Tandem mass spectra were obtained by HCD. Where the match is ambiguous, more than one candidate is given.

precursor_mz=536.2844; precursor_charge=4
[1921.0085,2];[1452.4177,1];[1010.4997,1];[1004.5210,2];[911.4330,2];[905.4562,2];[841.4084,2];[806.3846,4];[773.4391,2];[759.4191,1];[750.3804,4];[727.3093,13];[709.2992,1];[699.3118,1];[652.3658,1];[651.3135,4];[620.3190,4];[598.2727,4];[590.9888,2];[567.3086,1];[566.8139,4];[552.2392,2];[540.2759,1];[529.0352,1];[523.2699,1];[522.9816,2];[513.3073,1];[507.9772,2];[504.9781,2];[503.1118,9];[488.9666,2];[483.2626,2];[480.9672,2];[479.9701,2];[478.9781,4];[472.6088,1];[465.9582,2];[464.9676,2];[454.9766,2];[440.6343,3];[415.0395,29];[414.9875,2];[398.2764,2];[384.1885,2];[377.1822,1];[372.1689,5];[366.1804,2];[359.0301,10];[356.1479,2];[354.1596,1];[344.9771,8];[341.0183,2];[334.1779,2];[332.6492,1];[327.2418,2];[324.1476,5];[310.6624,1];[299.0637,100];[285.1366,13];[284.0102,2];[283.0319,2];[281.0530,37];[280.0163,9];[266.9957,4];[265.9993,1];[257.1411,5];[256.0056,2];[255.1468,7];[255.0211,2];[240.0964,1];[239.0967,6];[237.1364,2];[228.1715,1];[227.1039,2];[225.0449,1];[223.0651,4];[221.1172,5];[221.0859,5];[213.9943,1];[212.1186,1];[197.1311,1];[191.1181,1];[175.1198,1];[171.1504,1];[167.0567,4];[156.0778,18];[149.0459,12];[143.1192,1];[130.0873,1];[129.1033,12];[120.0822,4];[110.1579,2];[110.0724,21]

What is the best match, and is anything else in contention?
HFSPEEIAVKVVGEHVEVH
Est. probability: 99%

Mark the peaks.
y1+ 156.0778, y2+ 255.1468, y3+ 384.1885, y4+ 483.2626, y5+ 620.3190, y5++ 310.6624, y7+ 806.3846, y8+ 905.4562, y9+ 1004.5210, y10++ 566.8139, y13+++ 472.6088, y16+++ 590.9888, b2+ 285.1366, b3+ 372.1689, b6+ 727.3093, b8+ 911.4330, b9+ 1010.4997, y2-H2O+ 237.1364, y3-H2O+ 366.1804, b3-H2O+ 354.1596, b6-H2O+ 709.2992, a2+ 257.1411, a6+ 699.3118, VKV internal 327.2418, PEE internal 356.1479, AVKV internal 398.2764, imm(H) 110.0724, imm(F) 120.0822

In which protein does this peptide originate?
Heat shock protein beta-6 (HSPB6, O14558), residues 82 to 100.

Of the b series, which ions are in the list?
b2, b3, b6, b8 and b9.

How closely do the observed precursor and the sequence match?
From the calculated m/z, 536.2799, an error of +8.4 ppm follows.

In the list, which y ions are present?
y1, y2, y3, y4, y5, y7, y8, y9, y10, y13 and y16.